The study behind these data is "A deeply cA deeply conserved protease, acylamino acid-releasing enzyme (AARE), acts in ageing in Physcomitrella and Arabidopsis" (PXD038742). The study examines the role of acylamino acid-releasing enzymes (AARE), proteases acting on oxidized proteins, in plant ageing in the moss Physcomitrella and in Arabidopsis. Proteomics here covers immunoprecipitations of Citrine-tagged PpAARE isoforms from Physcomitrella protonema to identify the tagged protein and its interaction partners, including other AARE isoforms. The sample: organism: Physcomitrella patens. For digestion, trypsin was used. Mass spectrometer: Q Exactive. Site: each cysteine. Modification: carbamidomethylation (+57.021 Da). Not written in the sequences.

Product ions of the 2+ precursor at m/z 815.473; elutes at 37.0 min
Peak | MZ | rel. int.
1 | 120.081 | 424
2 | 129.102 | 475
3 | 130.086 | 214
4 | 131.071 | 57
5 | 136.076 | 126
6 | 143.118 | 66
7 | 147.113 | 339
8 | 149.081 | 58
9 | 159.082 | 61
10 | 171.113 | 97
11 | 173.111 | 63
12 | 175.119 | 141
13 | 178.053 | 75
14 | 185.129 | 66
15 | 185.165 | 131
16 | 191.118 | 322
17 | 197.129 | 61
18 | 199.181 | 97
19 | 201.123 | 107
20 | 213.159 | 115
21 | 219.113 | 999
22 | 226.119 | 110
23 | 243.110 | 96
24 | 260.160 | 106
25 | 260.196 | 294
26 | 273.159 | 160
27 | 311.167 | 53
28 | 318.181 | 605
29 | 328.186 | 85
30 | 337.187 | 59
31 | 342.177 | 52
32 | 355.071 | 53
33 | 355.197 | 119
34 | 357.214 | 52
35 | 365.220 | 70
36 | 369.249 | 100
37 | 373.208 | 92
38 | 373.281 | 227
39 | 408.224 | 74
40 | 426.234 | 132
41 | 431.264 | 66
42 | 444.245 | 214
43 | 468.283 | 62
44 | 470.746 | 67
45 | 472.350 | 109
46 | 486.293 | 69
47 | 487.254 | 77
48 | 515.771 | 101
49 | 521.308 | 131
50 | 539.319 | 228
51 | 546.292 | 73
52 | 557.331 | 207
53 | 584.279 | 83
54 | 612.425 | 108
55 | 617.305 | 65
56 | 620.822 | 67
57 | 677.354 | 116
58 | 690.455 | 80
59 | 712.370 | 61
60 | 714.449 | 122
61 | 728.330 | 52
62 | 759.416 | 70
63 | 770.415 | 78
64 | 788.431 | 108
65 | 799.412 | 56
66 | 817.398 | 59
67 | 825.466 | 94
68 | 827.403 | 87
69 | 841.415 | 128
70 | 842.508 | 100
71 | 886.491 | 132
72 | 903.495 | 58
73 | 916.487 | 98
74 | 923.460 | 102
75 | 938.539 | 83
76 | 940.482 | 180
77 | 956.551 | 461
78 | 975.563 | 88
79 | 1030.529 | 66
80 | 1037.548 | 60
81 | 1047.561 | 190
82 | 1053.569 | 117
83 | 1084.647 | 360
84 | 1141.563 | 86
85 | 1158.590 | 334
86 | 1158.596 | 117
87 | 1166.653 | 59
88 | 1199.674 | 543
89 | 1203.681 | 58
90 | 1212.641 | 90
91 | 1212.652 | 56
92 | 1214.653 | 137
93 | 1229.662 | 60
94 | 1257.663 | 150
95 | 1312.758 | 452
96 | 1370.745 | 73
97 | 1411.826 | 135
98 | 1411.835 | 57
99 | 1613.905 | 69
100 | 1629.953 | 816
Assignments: 147.113 is y1 +K, 260.196 is y2 +I, 373.281 is y3 +L, 472.350 is y4 +V, 714.449 is y6 +NQ, 842.508 is y7 +Q, 956.551 is y8 +N, 1084.647 is y9 +K, 1199.674 is y10 +D, 1312.758 is y11 +L, 1411.826 is y12 +V, 219.113 is b2 +FA, 318.181 is b3 +V, 431.264 is b4 +L, 546.292 is b5 +D, 788.431 is b7 +KN, 916.487 is b8 +Q, 1030.529 is b9 +N, 515.771 is b9^2, 1158.590 is b10 +Q, 1257.663 is b11 +V, 1370.745 is b12 +L, 129.102 is y1-H2O, 130.086 is y1-NH3, 770.415 is b7-H2O, 1141.563 is b10-NH3, 620.822 is b11-NH3^2, 191.118 is a2, 1229.662 is a11, 143.118 is int AV-CO, 171.113 is int AV, 185.165 is int VL-CO, 213.159 is int VL, 243.110 is int NQ, 328.186 is int VLD, 342.177 is int NQV, 357.214 is int LDK, 120.081 is imm F
Peptide: FAVLDKNQNQVLIK
Probability: 99%
Theoretical neutral mass: 1628.9250 Da | Share of listed intensity explained: 55% | Backbone bonds with an ion: 12 of 13 | Measured neutral mass: 1628.931 Da